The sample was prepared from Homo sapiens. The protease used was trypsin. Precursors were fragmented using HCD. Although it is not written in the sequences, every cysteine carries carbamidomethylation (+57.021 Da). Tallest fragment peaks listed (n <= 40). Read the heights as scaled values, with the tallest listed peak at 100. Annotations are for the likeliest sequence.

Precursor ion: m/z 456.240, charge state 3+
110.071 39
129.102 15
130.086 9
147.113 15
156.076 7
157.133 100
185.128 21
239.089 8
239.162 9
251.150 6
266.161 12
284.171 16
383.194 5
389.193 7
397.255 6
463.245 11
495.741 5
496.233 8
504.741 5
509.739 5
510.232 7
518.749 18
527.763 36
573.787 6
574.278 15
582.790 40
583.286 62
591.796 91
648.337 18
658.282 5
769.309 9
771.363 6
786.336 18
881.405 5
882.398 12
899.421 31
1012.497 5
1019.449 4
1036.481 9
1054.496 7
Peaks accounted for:
y1: 147.11
y2: 284.17
y3: 397.26
y7++: 463.25
y8++: 527.76
y9++: 591.80
y10++: 648.34
b2: 185.13
y1-H2O: 129.10
y1-NH3: 130.09
y2-H2O: 266.16
y9-H2O++: 582.79
y9-NH3++: 583.29
a2: 157.13
internal LH: 251.15
Imm-H: 110.07
Best hit: ALQEERNELHK
Probability: 0.99
PTMs: none; Chemical formula: C57H95N19O20; Bonds covered: 7 of 10; Protein match: Beta-taxilin (TXLNB, Q8N3L3); Organism: Homo sapiens